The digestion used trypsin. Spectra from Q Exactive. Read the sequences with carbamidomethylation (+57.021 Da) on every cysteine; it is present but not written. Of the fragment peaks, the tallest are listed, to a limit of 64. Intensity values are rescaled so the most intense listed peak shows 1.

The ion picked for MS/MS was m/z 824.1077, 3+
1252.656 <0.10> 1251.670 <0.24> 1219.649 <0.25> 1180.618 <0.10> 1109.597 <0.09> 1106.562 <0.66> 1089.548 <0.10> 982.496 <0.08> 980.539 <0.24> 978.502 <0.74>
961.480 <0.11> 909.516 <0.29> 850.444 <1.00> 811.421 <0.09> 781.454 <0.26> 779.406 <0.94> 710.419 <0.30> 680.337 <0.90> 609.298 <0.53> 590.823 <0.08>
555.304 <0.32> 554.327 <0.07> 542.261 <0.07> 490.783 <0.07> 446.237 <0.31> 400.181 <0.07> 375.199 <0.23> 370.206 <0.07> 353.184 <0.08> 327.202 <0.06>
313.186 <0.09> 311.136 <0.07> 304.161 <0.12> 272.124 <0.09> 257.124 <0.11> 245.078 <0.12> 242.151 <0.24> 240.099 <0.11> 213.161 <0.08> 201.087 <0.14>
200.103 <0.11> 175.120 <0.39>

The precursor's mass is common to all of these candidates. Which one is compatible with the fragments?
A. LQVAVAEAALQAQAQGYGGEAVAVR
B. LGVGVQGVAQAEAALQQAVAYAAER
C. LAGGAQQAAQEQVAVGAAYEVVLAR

Choice B, LGVGVQGVAQAEAALQQAVAYAAER.

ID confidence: 99%
Assigned peaks: y1 = 175.120, y2 = 304.161, y3 = 375.199, y4 = 446.237, y5 = 609.298, y6 = 680.337, y7 = 779.406, y8 = 850.444, y9 = 978.502, y10 = 1106.562, y11 = 1219.649, b4 = 327.202, b6 = 554.327, b8 = 710.419, b9 = 781.454, b10 = 909.516, b11 = 980.539, b12 = 1109.597, b13 = 1180.618, b14 = 1251.670, y9-NH3 = 961.480, y10-NH3 = 1089.548, internal AQ = 200.103, internal AE = 201.087, internal LQ = 242.151, internal QQ = 257.124, internal AEA = 272.124, internal ALQ = 313.186, internal LQQ = 370.206, internal AQAE = 400.181